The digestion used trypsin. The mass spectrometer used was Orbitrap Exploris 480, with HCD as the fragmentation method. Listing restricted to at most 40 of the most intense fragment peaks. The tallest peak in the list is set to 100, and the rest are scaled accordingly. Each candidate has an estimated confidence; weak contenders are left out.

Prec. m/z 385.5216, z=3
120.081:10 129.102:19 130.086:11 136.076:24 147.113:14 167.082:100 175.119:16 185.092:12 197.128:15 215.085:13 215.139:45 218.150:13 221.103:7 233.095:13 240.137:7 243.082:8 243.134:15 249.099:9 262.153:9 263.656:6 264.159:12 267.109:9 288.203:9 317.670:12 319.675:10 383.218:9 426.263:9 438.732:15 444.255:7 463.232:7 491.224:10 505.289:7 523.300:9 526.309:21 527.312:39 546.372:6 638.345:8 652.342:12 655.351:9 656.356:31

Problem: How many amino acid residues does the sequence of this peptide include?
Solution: Its length is 10 residues.

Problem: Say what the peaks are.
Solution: y1 147.11 | y2 218.15 | y5 523.30 | y5^2+ 262.15 | y6 652.34 | y7^2+ 383.22 | y1-H2O 129.10 | y1-NH3 130.09 | y8-H2O^2+ 438.73 | b2-H2O 243.08 | a2 233.10

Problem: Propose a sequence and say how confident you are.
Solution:
  EMEIQ[Deamidated]HPAAK 99%

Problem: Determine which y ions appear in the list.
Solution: y1, y2, y5, y6 and y7.

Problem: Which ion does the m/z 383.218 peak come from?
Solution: m/z 383.218 is assigned as y7^2+, that is, the last 7 residues (IQHPAAK), charge 2+.

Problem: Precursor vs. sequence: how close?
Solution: Against the calculated m/z of 385.5219, the error is -0.7 ppm.

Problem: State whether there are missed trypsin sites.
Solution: Count: 0.